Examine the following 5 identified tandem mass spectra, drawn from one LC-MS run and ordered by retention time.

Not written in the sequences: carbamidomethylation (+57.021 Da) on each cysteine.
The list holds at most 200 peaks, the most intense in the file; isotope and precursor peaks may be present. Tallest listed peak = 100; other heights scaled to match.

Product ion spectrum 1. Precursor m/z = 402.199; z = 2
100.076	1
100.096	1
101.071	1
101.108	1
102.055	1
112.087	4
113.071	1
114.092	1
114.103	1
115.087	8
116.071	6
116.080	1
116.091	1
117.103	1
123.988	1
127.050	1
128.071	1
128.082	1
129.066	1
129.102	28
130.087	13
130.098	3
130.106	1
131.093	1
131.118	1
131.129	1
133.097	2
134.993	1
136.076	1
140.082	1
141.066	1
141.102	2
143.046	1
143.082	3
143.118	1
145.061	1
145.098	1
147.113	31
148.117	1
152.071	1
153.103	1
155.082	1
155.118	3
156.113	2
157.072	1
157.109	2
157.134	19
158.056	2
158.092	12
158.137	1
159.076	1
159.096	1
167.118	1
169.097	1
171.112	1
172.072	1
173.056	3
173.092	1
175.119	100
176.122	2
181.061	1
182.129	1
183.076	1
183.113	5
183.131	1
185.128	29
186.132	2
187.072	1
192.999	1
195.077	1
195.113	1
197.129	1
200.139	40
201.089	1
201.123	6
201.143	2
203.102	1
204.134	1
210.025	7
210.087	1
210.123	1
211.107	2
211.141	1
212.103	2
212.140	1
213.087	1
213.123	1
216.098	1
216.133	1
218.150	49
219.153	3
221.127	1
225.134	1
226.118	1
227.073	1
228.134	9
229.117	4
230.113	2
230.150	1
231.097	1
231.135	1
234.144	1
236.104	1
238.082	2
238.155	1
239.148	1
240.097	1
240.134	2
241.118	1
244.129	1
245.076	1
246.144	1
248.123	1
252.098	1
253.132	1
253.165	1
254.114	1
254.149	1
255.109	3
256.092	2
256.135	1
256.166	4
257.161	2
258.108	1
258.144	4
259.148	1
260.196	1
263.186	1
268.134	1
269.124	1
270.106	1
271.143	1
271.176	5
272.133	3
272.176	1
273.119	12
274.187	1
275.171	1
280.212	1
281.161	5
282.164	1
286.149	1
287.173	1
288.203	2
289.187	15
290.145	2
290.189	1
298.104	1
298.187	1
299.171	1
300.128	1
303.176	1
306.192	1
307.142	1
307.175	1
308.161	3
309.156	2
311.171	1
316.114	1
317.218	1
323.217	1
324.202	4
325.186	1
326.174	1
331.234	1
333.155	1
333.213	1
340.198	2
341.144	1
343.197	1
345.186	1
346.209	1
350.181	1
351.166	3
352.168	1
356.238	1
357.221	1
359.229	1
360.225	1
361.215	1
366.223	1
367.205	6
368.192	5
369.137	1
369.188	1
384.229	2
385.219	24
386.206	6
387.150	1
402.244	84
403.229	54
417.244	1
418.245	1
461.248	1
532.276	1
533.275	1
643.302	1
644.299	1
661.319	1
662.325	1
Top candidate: AAEDAAQK
Confidence in the match: 90%
Could also be: none found
Elemental formula: C32H54N10O14 | Bond coverage: 6 of 7 | Observed mass: 802.383 Da
Assigned peaks:
ion	m/z
imm(Q)	101.071
imm(K)	101.108
imm(E)	102.055
a2	115.087
a2 isotope	116.091
y1-H2O	129.102
y1-NH3	130.087
y1-H2O isotope	130.106
b2	143.082
y1	147.113
y1 isotope	148.117
a3	244.129
b3-H2O	254.114
y2-H2O	257.161
y2-NH3	258.144
y2-NH3 isotope	259.148
y2	275.171
y3	346.209
b4-H2O	369.137
b4	387.150
y4	417.244
y4 isotope	418.245
y5	532.276
y5 isotope	533.275
y6-H2O	643.302
y6	661.319
y6 isotope	662.325

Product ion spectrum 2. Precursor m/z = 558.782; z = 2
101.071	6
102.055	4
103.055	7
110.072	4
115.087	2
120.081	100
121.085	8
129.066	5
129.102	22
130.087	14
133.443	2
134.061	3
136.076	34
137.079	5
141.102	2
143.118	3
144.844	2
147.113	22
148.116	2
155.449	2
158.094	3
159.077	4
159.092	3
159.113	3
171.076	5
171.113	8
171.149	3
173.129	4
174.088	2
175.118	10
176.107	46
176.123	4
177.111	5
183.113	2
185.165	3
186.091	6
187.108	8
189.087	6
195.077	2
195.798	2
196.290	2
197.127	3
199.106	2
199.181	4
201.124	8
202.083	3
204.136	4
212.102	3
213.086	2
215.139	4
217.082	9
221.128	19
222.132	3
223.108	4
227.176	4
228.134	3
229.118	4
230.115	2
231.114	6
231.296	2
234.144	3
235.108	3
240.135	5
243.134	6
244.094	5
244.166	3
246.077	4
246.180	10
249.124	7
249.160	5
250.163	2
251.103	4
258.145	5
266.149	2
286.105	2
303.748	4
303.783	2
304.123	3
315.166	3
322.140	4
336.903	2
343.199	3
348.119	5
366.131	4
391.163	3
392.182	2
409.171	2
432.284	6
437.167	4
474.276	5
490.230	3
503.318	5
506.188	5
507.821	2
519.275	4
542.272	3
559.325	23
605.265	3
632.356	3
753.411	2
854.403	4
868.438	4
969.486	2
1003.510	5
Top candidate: FTDSYASVVK
Confidence in the match: 99%
Could also be: none found
Elemental formula: C51H77N11O17 | Bond coverage: 7 of 9 | Observed mass: 1115.549 Da
Assigned peaks:
ion	m/z
imm(F)	120.081
imm(F) isotope	121.085
y1-H2O	129.102
y1-NH3	130.087
imm(Y)	136.076
imm(Y) isotope	137.079
y1	147.113
y1 isotope	148.116
a2	221.128
a2 isotope	222.132
b2-H2O	231.114
internal ASV-H2O	240.135
y2	246.180
b2	249.124
internal ASV	258.145
internal SYA	322.140
internal DSY-H2O	348.119
internal DSY	366.131
internal SYAS	409.171
y4	432.284
internal DSYA	437.167
y5	503.318
y7	753.411
y8	868.438
y9	969.486

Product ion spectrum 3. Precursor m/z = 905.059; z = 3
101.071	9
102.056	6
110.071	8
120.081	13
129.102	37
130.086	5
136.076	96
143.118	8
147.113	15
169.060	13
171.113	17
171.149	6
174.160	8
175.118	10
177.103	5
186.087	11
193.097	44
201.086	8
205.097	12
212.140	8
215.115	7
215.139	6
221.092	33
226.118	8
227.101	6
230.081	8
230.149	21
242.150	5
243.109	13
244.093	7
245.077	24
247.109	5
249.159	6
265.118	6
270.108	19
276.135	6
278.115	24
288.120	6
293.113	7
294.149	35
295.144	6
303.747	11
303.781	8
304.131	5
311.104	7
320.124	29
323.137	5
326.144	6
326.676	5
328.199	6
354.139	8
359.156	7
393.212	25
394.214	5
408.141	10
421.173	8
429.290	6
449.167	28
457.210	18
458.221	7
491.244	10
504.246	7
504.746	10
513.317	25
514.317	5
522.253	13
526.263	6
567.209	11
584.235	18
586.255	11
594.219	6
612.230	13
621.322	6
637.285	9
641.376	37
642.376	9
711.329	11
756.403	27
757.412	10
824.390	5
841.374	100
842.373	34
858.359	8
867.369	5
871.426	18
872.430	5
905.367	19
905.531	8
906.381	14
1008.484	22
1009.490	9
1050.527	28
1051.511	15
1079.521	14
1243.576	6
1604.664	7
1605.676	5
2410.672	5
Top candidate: GYGYGQGGGALQSDCYAHDDGAPQIR
Confidence in the match: 90%
Could also be: none found
Elemental formula: C114H165N35O41S | Bond coverage: 10 of 25 | Observed mass: 2712.155 Da
Assigned peaks:
ion	m/z
imm(Q)	101.071
imm(H)	110.071
imm(Y)	136.076
y1	175.118
internal GGA	186.087
a2	193.097
b2	221.092
internal GAP	226.118
internal GAL	242.150
internal GQG	243.109
internal DGA	244.093
b3	278.115
y9²⁺	504.746
y4	513.317
y4 isotope	514.317
y6	641.376
y6 isotope	642.376
y7	756.403
y7 isotope	757.412
y15-NH3²⁺	858.359
y8	871.426
y8 isotope	872.430
y9	1008.484
y9 isotope	1009.490
y10	1079.521
y14	1604.664
y14 isotope	1605.676

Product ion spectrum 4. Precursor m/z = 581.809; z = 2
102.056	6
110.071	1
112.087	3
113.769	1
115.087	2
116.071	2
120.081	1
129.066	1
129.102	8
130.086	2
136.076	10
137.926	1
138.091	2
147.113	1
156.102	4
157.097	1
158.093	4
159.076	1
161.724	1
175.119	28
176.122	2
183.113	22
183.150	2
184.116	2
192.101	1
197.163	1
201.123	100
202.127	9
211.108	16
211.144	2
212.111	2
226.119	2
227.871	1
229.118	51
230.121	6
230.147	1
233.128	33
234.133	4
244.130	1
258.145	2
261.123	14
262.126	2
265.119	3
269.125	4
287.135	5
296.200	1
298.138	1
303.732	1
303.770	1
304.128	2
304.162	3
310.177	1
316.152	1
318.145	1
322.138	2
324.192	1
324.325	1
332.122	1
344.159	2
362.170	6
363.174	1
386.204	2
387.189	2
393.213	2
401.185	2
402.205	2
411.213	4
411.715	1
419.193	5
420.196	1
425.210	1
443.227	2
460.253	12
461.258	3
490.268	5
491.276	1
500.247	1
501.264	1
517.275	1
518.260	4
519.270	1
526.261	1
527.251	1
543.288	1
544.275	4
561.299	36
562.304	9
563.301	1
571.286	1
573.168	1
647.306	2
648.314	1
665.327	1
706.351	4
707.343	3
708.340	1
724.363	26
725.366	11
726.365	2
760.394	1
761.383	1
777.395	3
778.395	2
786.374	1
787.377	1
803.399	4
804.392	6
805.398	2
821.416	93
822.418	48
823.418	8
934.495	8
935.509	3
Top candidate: EVIPYTGVER
Confidence in the match: 99%
Could also be: none found
Elemental formula: C52H83N13O17 | Bond coverage: 8 of 9 | Observed mass: 1161.603 Da
Assigned peaks:
ion	m/z
a1	102.056
imm(R-NH3)	112.087
internal GV-CO	129.102
imm(Y)	136.076
internal GV	157.097
y1-NH3	158.093
internal TG	159.076
y1	175.119
y1 isotope	176.122
internal IP-CO	183.150
a2	201.123
a2 isotope	202.127
b2-H2O	211.108
internal IP	211.144
b2-H2O isotope	212.111
b2	229.118
b2 isotope	230.121
internal PY-CO	233.128
internal PY-CO isotope	234.133
internal TGV	258.145
internal PY	261.123
internal PY isotope	262.126
internal YT	265.119
y2-NH3	287.135
internal YTG-H2O	304.128
y2	304.162
internal YTG	322.138
b3-H2O	324.192
internal PYT-H2O	344.159
internal PYT	362.170
internal PYT isotope	363.174
y3-NH3	386.204
internal TGVE	387.189
y7-H2O²⁺	402.205
y7²⁺	411.213
y7²⁺ isotope	411.715
internal PYTG	419.193
internal PYTG isotope	420.196
y4-NH3	443.227
y4	460.253
y4 isotope	461.258
internal PYTGV	518.260
y5-H2O	543.288
y5-NH3	544.275
y5	561.299
y5 isotope	562.304
internal PYTGVE	647.306
internal PYTGVE isotope	648.314
y6-H2O	706.351
y6-NH3	707.343
y6-NH3 isotope	708.340
y6	724.363
y6 isotope	725.366
y6 2nd isotope	726.365
b7	760.394
y7-H2O	803.399
y7-NH3	804.392
y7-NH3 isotope	805.398
y7	821.416
y7 isotope	822.418
y7 2nd isotope	823.418
y8	934.495

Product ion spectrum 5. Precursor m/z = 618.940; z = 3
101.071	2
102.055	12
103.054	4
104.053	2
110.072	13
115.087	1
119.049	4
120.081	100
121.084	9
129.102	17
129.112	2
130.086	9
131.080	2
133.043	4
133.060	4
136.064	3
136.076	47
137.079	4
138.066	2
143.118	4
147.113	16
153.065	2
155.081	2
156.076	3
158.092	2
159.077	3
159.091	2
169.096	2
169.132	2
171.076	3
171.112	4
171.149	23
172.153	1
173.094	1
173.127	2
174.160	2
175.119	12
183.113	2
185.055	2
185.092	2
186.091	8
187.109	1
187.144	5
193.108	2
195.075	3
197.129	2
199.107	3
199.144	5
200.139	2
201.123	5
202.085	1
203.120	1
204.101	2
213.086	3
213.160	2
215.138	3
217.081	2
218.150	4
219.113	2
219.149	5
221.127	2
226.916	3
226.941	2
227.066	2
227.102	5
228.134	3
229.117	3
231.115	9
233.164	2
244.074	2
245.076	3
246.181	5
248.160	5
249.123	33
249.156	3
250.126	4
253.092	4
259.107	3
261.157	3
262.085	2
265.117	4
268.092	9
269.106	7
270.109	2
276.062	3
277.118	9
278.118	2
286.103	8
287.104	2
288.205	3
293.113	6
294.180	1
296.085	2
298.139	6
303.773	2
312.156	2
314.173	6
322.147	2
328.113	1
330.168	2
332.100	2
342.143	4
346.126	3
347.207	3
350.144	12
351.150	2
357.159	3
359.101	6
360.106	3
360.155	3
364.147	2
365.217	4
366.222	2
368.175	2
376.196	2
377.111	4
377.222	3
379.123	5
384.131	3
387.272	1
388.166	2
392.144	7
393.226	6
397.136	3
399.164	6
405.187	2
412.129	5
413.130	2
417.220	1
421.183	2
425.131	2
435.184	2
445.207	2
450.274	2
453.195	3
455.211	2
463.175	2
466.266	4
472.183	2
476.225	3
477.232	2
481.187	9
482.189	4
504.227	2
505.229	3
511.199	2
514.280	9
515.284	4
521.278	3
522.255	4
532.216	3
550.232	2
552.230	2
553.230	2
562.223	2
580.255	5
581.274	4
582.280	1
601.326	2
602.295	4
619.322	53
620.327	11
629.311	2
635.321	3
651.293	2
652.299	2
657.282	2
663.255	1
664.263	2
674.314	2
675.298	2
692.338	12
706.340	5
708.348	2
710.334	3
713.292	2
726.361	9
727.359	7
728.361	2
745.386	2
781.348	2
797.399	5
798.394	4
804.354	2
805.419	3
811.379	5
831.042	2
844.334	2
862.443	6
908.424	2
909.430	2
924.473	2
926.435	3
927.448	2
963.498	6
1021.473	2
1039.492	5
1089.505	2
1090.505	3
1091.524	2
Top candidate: FEDCTLYEAPDHMVK
Confidence in the match: 99%
Could also be: none found
Elemental formula: C81H119N19O27S2 | Bond coverage: 11 of 14 | Observed mass: 1853.798 Da
Assigned peaks:
ion	m/z
imm(E)	102.055
imm(M)	104.053
imm(H)	110.072
imm(F)	120.081
imm(F) isotope	121.084
y1-H2O	129.102
y1-NH3	130.086
imm(C(cam))	133.043
imm(Y)	136.076
imm(Y) isotope	137.079
y1	147.113
internal AP	169.096
internal PD-CO	185.092
internal TL-CO	187.144
internal TL-H2O	197.129
internal MV-CO	203.120
internal PD	213.086
internal TL	215.138
internal ED-CO	217.081
internal ED-H2O	227.066
internal MV	231.115
internal CT-H2O	244.074
internal ED	245.076
y2	246.181
a2	249.123
a2 isotope	250.126
internal DH	253.092
b2-H2O	259.107
internal CT	262.085
internal YE-CO	265.117
internal HM	269.106
internal HM isotope	270.109
internal DC	276.062
b2	277.118
b2 isotope	278.118
internal YE	293.113
internal EAP	298.139
internal PDH	350.144
internal PDH isotope	351.150
internal DCT-H2O	359.101
internal DCT-H2O isotope	360.106
a3	364.147
internal HMV	368.175
internal DCT	377.111
y3	377.222
internal DHM	384.131
b3	392.144
internal APDH	421.183
y8-NH3²⁺	455.211
internal LYEA	477.232
internal PDHM	481.187
internal PDHM isotope	482.189
y4	514.280
y4 isotope	515.284
internal PDHMV	580.255
y5	629.311
y6-H2O	708.348
y6	726.361
y6 isotope	727.359
y6 2nd isotope	728.361
y7	797.399
y8-H2O	908.424
y8-H2O isotope	909.430
y8	926.435
y9	1089.505
Likely also present: VVDLTEDTFAK, 2+, precursor 619.32. Ions: b2 199.144, y2 218.150, b3 314.173, y3 365.217, y4 466.266, y6 710.334, y7 811.379, y8 924.473, y9 1039.492, b10 1091.524

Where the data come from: The sample comes from Drosophila melanogaster. The enzyme used for digestion was trypsin. Instrument and fragmentation method: Q Exactive, HCD.